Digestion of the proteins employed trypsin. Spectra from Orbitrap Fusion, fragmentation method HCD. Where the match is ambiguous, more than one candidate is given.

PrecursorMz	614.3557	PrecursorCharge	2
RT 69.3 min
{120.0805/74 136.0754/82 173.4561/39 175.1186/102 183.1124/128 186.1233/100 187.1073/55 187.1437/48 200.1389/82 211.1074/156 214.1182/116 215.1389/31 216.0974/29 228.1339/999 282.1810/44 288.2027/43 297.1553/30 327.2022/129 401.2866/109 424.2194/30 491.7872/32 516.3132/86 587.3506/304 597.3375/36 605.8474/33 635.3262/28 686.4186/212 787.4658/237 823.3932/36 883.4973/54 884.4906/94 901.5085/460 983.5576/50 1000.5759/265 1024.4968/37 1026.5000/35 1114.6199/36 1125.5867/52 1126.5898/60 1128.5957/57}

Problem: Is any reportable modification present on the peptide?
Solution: No.

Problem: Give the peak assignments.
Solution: y(1) at 175.1186, y(2) at 288.2027, y(3) at 401.2866, y(4) at 516.3132, y(5) at 587.3506, y(6) at 686.4186, y(7) at 787.4658, y(8) at 901.5085, y(9) at 1000.5759, y(10) at 1114.6199, b(2) at 228.1339, b(3) at 327.2022, y(8)-H2O at 883.4973, y(8)-NH3 at 884.4906, y(9)-NH3 at 983.5576, y(9)-H2O(2+) at 491.7872, b(2)-NH3 at 211.1074, b(4)-NH3 at 424.2194, a(2) at 200.1389, prec-NH3(2+) at 605.8474, internal NV-CO at 186.1233, internal NV at 214.1182, internal NT at 216.0974

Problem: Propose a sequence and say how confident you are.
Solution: LNVNTVADLLR
Confidence in the match: confident, 99%

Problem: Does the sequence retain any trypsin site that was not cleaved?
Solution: None present.

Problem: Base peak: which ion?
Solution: What appears at m/z 228.1339 is b(2), namely the first 2 residues (LN), charge 1+.

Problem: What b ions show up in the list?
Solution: b2 and b3.

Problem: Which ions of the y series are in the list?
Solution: y1, y2, y3, y4, y5, y6, y7, y8, y9 and y10.